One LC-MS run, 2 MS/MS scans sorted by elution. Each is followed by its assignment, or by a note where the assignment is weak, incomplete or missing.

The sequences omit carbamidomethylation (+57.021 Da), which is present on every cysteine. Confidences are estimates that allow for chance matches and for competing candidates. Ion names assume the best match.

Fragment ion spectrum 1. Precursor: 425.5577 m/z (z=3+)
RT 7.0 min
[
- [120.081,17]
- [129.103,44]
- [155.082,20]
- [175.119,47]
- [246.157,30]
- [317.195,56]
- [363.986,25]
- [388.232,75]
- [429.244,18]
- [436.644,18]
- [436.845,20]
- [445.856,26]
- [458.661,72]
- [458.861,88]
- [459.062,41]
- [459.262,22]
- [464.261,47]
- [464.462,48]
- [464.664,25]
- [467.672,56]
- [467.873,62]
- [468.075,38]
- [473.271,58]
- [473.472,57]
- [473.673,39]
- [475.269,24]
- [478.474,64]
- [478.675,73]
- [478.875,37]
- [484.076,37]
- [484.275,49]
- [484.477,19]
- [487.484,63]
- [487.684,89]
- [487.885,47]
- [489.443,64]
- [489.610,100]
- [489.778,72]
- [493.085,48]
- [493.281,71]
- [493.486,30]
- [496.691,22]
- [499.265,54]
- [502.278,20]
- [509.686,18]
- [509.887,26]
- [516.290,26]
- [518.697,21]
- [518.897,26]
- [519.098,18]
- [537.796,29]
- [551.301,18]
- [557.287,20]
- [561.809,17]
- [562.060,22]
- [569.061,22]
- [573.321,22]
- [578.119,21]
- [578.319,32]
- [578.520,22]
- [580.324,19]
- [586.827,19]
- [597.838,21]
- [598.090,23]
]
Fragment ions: 502.278 -> y8++; 537.796 -> y9++ +A; 573.321 -> y10++ +A; 129.103 -> y1-H2O+; 429.244 -> y7-NH3++
Plausible peptides:
* EAAEQDVEKKK | about even

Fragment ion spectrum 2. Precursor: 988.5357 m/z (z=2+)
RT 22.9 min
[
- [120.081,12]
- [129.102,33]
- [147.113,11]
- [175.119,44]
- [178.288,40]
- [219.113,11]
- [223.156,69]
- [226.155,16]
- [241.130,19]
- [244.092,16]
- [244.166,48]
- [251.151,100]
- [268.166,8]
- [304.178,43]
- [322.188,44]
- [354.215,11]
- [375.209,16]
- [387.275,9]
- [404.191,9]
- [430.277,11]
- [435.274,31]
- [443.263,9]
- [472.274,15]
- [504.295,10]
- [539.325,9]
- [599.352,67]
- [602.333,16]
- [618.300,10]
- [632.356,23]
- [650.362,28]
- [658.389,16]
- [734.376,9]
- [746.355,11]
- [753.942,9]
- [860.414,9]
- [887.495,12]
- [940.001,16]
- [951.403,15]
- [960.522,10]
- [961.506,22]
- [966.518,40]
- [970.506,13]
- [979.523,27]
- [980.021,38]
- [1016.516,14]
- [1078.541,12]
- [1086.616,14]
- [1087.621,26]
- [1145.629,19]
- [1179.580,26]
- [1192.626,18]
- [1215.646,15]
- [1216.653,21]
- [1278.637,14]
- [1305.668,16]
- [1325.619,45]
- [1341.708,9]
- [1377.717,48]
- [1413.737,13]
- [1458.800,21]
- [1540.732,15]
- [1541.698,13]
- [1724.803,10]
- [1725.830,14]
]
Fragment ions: 175.119 -> y1+ +R; 387.275 -> y3+ +LV; 1016.516 -> y9+; 1179.580 -> y10+ +Y; 1278.637 -> y11+ +V; 1377.717 -> y12+ +V; 599.352 -> b5+; 1145.629 -> b10+; 241.130 -> b2-NH3+; 354.215 -> b3-NH3+; 472.274 -> b8-NH3++; 1215.646 -> b11-NH3+; 979.523 -> parent-H2O++; 980.021 -> parent-NH3++; 1216.653 -> b11-NH3+ isotope
Plausible peptides:
* TRIIDVVYNASNNELVR | highly likely

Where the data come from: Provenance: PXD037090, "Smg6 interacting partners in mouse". This sample is of Mus musculus origin. Recorded for this sample: material: chromatoid body from testis; genotype: control (Smg6 floxed, Ngn3-Cre negative); extract: DDX4 immunoprecipitation (chromatoid body isolation). Protease used: trypsin. Spectra from LTQ Orbitrap Elite, fragmentation method HCD.